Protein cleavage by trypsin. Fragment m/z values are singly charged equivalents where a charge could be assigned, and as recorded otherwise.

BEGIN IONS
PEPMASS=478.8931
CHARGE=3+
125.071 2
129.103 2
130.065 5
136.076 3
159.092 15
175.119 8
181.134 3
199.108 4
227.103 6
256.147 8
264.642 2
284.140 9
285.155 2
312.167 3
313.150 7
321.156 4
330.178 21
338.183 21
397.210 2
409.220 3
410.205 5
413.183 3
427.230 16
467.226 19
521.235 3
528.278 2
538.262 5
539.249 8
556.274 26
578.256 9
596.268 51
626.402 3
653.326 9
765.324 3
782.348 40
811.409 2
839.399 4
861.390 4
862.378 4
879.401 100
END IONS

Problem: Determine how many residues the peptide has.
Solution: 11 amino acid residues.

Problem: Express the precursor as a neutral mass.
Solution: 1433.657 Da, which is the difference m/z − 1.00728 multiplied by 3.

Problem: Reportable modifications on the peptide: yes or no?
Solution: None to report.

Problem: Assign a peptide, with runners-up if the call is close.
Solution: KSNPEPWEEYR 0.99

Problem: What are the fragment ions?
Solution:
* 136.076 = imm Y
* 159.092 = imm W
* 175.119 = y(1)
* 199.108 = b(2)-NH3
* 227.103 = int. PE
* 256.147 = int. PW-CO
* 284.140 = int. PW
* 312.167 = b(3)-H2O
* 313.150 = b(3)-NH3
* 321.156 = y(2)-NH3
* 330.178 = b(3)
* 338.183 = y(2)
* 409.220 = b(4)-H2O
* 410.205 = b(4)-NH3
* 413.183 = int. EPW
* 427.230 = b(4)
* 467.226 = y(3)
* 528.278 = a(5)
* 538.262 = b(5)-H2O
* 539.249 = b(5)-NH3
* 556.274 = b(5)
* 578.256 = y(4)-H2O
* 596.268 = y(4)
* 653.326 = b(6)
* 765.324 = y(5)-NH3
* 782.348 = y(5)
* 811.409 = a(7)
* 839.399 = b(7)
* 861.390 = y(6)-H2O
* 862.378 = y(6)-NH3
* 879.401 = y(6)